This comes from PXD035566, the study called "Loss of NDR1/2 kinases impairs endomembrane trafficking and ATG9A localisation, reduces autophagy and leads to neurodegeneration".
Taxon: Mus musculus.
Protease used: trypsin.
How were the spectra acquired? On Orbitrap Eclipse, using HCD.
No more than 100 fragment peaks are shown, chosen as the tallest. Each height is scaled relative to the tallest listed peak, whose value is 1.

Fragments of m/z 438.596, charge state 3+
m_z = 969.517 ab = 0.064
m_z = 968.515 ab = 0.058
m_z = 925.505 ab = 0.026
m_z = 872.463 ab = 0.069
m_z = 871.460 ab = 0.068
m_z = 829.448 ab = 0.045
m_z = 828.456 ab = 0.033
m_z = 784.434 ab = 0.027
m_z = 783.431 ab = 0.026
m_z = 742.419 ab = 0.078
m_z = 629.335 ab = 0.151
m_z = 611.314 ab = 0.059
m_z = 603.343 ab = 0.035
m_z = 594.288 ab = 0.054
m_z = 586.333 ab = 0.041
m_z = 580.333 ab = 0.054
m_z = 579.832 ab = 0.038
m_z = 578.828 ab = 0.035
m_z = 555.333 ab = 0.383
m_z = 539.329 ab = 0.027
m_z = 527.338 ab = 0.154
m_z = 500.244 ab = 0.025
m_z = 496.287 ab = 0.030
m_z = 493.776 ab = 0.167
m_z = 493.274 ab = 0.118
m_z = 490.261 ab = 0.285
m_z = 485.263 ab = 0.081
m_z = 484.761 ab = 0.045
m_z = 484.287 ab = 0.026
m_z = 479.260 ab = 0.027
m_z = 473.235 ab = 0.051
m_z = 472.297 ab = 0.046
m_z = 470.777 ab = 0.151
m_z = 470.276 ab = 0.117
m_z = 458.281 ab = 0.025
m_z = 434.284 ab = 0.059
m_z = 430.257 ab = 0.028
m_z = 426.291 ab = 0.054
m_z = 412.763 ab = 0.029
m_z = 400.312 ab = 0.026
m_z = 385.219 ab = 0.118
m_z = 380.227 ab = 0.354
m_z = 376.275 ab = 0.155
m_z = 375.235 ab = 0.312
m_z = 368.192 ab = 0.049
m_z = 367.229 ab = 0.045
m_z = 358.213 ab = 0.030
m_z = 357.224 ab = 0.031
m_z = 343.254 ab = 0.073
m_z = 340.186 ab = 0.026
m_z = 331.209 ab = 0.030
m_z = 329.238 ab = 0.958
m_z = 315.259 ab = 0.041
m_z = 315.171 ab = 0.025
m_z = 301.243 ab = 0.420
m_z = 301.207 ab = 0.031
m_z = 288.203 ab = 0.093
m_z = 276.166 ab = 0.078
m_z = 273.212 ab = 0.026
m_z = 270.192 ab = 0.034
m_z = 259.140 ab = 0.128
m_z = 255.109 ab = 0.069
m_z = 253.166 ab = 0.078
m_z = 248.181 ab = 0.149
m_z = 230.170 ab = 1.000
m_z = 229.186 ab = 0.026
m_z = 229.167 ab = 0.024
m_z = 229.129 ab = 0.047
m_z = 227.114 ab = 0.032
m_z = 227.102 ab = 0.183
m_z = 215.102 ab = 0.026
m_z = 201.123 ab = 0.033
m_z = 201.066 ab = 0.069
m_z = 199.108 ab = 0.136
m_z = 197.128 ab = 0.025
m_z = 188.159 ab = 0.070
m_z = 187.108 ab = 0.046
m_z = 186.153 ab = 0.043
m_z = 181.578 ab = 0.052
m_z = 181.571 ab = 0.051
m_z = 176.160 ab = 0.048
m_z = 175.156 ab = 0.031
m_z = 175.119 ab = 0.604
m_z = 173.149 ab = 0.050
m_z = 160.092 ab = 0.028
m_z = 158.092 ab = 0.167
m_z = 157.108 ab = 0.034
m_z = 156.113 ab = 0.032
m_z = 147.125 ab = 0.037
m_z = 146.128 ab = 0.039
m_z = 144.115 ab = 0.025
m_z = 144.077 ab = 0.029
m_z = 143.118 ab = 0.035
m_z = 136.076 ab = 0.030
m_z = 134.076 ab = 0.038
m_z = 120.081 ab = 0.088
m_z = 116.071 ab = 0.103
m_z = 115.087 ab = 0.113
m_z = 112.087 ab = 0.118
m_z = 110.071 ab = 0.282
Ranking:
1. [+229.1629]-VPEIRDVTR [99%]
Calculated monoisotopic mass: 1312.7666 Da
Protein: RuvB-like 2 (Ruvbl2, Q9WTM5)
Position in protein: 10-18
Taxon: Mus musculus
Neutral mass: 1312.766 Da
Residues whose order the peaks leave open: I4-R5
Annotation: 112.087 is R-NH3 immonium; 157.108 is y1-H2O; 158.092 is y1-NH3; 175.119 is y1; 187.108 is int. DV-CO; 199.108 is int. PE-CO; 201.123 is int. VT; 215.102 is int. DV; 227.102 is int. PE; 230.170 is intact tag; 259.140 is y2-NH3; 270.192 is int. IR; 276.166 is y2; 301.243 is a1; 315.171 is y5-NH3++; 329.238 is b1; 340.186 is int. PEI; 357.224 is y3-H2O; 375.235 is y3; 380.227 is y6++; 385.219 is int. IRD; 412.763 is b5++; 426.291 is b2; 470.276 is b6++; 473.235 is y4-NH3; 484.287 is int. IRDV; 484.761 is y8-NH3++; 490.261 is y4; 493.274 is y8++; 496.287 is int. PEIR; 527.338 is a3; 555.333 is b3; 611.314 is int. PEIRD; 629.335 is y5-NH3; 742.419 is y6-NH3; 871.460 is y7-NH3; 872.463 is y7-NH3 isotope; 968.515 is y8-NH3; 969.517 is y8-NH3 isotope